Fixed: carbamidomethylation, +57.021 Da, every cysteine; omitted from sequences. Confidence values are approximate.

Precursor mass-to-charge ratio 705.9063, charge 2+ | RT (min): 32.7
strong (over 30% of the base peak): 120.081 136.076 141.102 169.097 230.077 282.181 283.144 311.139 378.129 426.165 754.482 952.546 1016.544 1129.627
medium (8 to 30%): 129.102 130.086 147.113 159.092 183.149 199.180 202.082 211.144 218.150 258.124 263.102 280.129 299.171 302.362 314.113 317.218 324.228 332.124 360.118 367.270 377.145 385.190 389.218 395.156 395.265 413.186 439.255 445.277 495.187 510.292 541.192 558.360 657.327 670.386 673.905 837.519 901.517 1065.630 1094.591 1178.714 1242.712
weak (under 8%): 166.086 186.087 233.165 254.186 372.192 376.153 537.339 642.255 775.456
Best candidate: APIIDM[Oxidation]PVLGAVAK
Conf.: very high, 99%
Modified residues: oxidation on M6 | Theoretical neutral mass: 1409.7952 Da | Backbone bonds with an ion: 11 of 13
Assignments: 129.102 (y1-H2O) | 130.086 (y1-NH3) | 141.102 (a2) | 147.113 (y1) | 169.097 (b2) | 218.150 (y2) | 254.186 (a3) | 282.181 (b3) | 299.171 (internal GAVA) | 317.218 (y3) | 324.228 (internal PII) | 367.270 (a4) | 376.153 (internal IDM[Oxidation]) | 395.265 (b4) | 439.255 (internal PIID) | 445.277 (y5) | 510.292 (b5) | 537.339 (internal PVLGAV) | 558.360 (y6) | 657.327 (b6) | 670.386 (y13++) | 673.905 (p-CH4SO++) | 754.482 (y8) | 837.519 (y9-CH4SO) | 901.517 (y9) | 952.546 (y10-CH4SO) | 1016.544 (y10) | 1065.630 (y11-CH4SO) | 1094.591 (b11) | 1129.627 (y11) | 1178.714 (y12-CH4SO) | 1242.712 (y12)

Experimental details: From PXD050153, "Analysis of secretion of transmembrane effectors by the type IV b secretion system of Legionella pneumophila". Organism of origin: Legionella pneumophila. Sucrose gradient membrane fractionation into 12 fractions, optional 8 M urea extraction, SDS-PAGE, in-gel trypsin/chymotrypsin digestion; Easy-nLC 1200 reversed phase 57 or 87 min gradient, Q Exactive HF data-dependent HCD. Proteins were digested with trypsin. Fragment ions were generated by HCD.